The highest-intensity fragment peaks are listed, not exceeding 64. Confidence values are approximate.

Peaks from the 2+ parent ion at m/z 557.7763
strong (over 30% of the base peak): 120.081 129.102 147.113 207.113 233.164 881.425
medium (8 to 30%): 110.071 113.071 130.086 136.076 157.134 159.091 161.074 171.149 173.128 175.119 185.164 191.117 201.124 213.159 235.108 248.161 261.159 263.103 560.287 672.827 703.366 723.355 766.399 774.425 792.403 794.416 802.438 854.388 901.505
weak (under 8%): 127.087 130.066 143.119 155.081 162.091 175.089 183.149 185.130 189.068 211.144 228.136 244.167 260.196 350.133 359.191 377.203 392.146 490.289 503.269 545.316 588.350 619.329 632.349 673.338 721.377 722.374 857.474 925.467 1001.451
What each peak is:
y1 +K	147.113
y5	503.269
y6 +G	560.287
y7 +Y	723.355
y8 +M	854.388
y9 +F	1001.451
b2 +LF	261.159
y1-H2O	129.102
y1-NH3	130.086
a2	233.164
imm F	120.081
imm Y	136.076
ID: LFMYGPMAGK
Assignment confidence: 99%
Modifications: none; Theoretical neutral mass: 1113.5351 Da; Precursor mass error: +2.6 ppm; Explained intensity: 33%; Bonds covered: 6 of 9; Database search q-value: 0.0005; Protein: DmX-like protein 1 (Dmxl1, Q6PNC0); Residues: 1159-1168; Protein's organism: Mus musculus; Measured neutral mass: 1113.538 Da; Residues the ladder does not order: P6-G9

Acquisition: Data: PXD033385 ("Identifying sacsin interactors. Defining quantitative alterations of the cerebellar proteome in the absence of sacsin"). The study covers Homo sapiens and Mus musculus. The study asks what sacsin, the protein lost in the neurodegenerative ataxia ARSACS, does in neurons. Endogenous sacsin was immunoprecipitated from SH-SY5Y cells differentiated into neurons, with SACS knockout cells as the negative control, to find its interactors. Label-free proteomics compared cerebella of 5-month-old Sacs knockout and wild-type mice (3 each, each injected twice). Experimental condition: strain: C57BL/6; material: cerebellum; genotype: Sacs knockout; extract: whole tissue lysate (8 M urea); method: Orbitrap Exploris 480. Proteins were subjected to digestion with trypsin. Fragmentation was done with HCD.